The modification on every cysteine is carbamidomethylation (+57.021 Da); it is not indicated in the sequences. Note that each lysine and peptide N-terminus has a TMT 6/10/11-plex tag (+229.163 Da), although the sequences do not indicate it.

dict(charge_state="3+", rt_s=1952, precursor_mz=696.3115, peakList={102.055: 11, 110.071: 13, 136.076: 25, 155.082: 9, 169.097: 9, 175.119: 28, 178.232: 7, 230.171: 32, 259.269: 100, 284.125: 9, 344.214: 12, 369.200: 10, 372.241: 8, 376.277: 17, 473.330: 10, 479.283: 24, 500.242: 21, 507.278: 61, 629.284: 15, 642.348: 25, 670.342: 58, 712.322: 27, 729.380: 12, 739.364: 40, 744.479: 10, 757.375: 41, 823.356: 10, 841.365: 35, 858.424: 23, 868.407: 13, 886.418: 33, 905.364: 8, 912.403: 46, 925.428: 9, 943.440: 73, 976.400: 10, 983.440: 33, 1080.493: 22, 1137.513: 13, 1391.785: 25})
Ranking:
#1 GGYYSEGPAAEM[Oxidation]EMGHR: 99%
Modifications: oxidation on M12; Elemental formula: C85[13C]4H132N23[15N]O30S2; Error: +1.9 ppm; Share of listed intensity explained: 81%; Cleavages seen: 12 of 16; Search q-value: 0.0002; Observed mass: 2085.913 Da; Residues whose order the peaks leave open: G1-G2, P8-A9, E11-M12, G15-H16
Fragment assignments: 943.440 (b(7)), 507.278 (b(3)), 670.342 (b(4)), 912.403 (y(8)-CH4SO), 757.375 (b(5)), 739.364 (b(5)-H2O), 841.365 (y(7)-CH4SO), 983.440 (y(9)-CH4SO), 886.418 (b(6)), 230.171 (intact tag), 175.119 (y(1)), 712.322 (y(6)-CH4SO), 642.348 (a(4)), 136.076 (immonium Y), 479.283 (a(3)), 858.424 (a(6)), 1080.493 (y(10)-CH4SO), 500.242 (y(4)), 629.284 (y(5)), 110.071 (immonium H), 868.407 (b(6)-H2O), 1137.513 (y(11)-CH4SO), 729.380 (a(5)), 344.214 (b(2)), 102.055 (immonium E), 369.200 (y(3)), 976.400 (y(8)), 925.428 (b(7)-H2O), 155.082 (internal-GP), 169.097 (internal-PA), 284.125 (internal-EGP), 905.364 (y(7))

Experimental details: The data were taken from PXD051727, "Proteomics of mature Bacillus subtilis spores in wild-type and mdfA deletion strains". Origin (species): Bacillus subtilis PY79. Sample conditions: strain: PY79; material: mature spores; extract: high pH reversed-phase peptide fraction; fraction: 1. The sample was digested using trypsin. Acquired on Orbitrap Fusion.